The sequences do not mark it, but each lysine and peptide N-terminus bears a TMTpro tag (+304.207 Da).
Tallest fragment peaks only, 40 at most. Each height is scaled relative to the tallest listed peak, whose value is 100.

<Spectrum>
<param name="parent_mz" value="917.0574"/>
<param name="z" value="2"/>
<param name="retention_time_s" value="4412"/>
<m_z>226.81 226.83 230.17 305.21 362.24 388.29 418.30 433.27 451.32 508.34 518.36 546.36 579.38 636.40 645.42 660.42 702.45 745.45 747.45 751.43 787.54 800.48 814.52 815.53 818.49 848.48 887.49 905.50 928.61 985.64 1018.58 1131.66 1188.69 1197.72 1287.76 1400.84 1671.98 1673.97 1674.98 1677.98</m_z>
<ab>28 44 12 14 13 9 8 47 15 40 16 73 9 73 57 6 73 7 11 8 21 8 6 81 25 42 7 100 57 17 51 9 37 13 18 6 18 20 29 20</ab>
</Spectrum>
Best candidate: GAIVGIIGPN(+0.98)GAGK
Conf.: secure
Close rivals: none
Modifications: deamidation on N10
Molecular formula: C70[13C]14H143N17[15N]4O23
Theoretical neutral mass: 1832.1017 Da
Precursor mass error: -0.8 ppm
Matched intensity: 77%
Bond coverage: 13 of 13
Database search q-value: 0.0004
Observed mass: 1832.100 Da
Labelled peaks: 305.21 is intact tag; 362.24 is b1+; 433.27 is b2+; 451.32 is y1+; 508.34 is y2+; 518.36 is a3+; 546.36 is b3+; 579.38 is y3+; 636.40 is y4+; 645.42 is b4+; 702.45 is b5+; 751.43 is y5+; 787.54 is a6+; 815.53 is b6+; 848.48 is y6+; 905.50 is y7+; 928.61 is b7+; 985.64 is b8+; 1018.58 is y8+; 1131.66 is y9+; 1188.69 is y10+; 1197.72 is b10+; 1287.76 is y11+; 1400.84 is y12+

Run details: The proteins had been digested by trypsin. Spectra from Orbitrap Fusion Lumos.